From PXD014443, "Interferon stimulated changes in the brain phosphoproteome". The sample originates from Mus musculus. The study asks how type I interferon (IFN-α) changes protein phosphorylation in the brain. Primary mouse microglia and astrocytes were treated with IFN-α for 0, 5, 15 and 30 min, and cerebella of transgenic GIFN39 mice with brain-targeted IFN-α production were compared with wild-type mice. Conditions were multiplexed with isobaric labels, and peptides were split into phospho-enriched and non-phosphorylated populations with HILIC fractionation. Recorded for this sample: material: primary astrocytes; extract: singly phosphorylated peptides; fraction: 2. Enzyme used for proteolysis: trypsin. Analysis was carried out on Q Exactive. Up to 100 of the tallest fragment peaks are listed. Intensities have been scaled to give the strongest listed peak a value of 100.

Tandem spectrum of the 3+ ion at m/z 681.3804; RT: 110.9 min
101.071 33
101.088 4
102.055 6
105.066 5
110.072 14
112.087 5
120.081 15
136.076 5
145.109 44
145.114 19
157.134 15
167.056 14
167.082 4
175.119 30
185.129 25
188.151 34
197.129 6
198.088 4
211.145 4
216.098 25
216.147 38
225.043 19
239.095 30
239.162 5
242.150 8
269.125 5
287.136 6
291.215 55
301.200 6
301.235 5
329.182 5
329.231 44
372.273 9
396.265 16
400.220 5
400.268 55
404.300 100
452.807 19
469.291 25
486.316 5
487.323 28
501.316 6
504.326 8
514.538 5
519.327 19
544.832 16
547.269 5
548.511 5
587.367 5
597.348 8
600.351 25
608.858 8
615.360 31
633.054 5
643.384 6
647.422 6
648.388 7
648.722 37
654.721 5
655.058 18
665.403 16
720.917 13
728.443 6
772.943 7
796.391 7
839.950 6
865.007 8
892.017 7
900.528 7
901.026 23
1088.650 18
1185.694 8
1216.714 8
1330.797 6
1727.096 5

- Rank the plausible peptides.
  - (itraq4)-ALASQLQDS(ph)LK(itraq4)DLK(itraq4) (near certain)

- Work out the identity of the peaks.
  imm Q 101.071, whole tag 145.109, int. LA-CO 157.134, int. LA 185.129, a1 188.151, int. SQ-H2O 198.088, int. SQ 216.098, b1 216.147, int. QL 242.150, int. ASQ-H2O 269.125, int. ASQ 287.136, y1 291.215, a2 301.235, int. SQL 329.182, b2 329.231, a3 372.273, y4(2+) 396.265, int. LASQ 400.220, b3 400.268, y2 404.300, y5(2+) 452.807, b4-H2O 469.291, y6-H3PO4(2+) 487.323, y3-H2O 501.316, y3 519.327, y7-H3PO4(2+) 544.832, a5 587.367, b5-H2O 597.348, y8-H3PO4(2+) 608.858, b5 615.360, precursor-H3PO4(3+) 648.722, y9-H3PO4(2+) 665.403, b6 728.443, y11-H3PO4(2+) 772.943, y13-H3PO4(2+) 865.007, y7-H3PO4 1088.650, y8-H3PO4 1216.714

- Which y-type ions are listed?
  y1, y2, y3, y4 and y5.

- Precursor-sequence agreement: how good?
  +0.4 ppm, based on a calculated m/z of 681.3801.

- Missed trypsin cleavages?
  n = 1; after K11.